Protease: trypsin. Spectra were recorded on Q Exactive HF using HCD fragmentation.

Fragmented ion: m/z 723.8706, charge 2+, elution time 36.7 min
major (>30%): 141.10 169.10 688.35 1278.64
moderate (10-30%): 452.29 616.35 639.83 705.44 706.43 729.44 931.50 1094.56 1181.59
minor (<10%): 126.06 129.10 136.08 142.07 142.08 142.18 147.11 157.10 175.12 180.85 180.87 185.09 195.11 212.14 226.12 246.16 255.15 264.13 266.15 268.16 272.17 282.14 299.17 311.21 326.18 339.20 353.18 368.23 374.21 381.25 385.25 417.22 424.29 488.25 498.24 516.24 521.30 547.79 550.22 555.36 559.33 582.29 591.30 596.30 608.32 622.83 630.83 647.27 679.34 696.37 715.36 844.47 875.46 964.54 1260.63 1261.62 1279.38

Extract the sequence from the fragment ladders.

The neutral mass of the precursor (m/z 723.8706, 2+) is 1445.727 Da.

The y ions, taken from the C-terminus, build up from water plus a proton (19.018):
y1 175.12: +156.10 = R
y2 246.16: +71.04 = A
y3 374.21: +128.05 = Q
y4 559.33: +185.12 = K(+57.02)
y5 616.35: +57.02 = G
y6 729.44: +113.09 = L/I
y7 844.47: +115.03 = D
y8 931.50: +87.03 = S
y9 1094.56: +163.06 = Y
y10 1181.59: +87.03 = S
y11 1278.64: +97.05 = P
What remains between the final y ion and the whole peptide (MH+)? 168.09 = maybe A + P; order not shown

For the b series, read from the N-terminus and start from a proton (1.007):
b2 169.10: +168.09 = maybe A + P; order not shown
b3 266.15: +97.05 = P
b4 353.18: +87.03 = S
b5 516.24: +163.06 = Y

That gives [168.09]PSYSDLGK(cam)QAR; these steps do not settle the rest. Leu and Ile weigh the same, so both are written L.

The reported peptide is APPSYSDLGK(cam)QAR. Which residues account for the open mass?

168.09: AP, 168.090 by calculation
Its calculated mass is 1445.726 Da, and the precursor gives 1445.727.

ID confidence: 0.90
Fragment assignments: y(11)+ at 1278.64, y(12)++ at 688.35, a(2)+ at 141.10, b(2)+ at 169.10, y(11)++ at 639.83, y(8)+ at 931.50, y(6)+ at 729.44, y(10)+ at 1181.59, y(9)+ at 1094.56, y(5)+ at 616.35, y(7)+ at 844.47, y(12)-H2O++ at 679.34, y(1)+ at 175.12, y(11)-NH3+ at 1261.62, y(10)++ at 591.30, y(11)-H2O+ at 1260.63, int PPSYSD at 647.27, y(3)+ at 374.21, int PS at 185.09, int PPS at 282.14, b(4)+ at 353.18, int PP at 195.11, b(3)+ at 266.15, imm Y at 136.08, y(2)+ at 246.16, b(5)+ at 516.24, y(9)++ at 547.79, y(11)-H2O++ at 630.83, int PS-CO at 157.10, y(4)+ at 559.33, b(5)-H2O+ at 498.24, y(10)-H2O++ at 582.29, a(5)+ at 488.25, prec-NH3++ at 715.36, int PPS-H2O at 264.13, int PSYSD at 550.22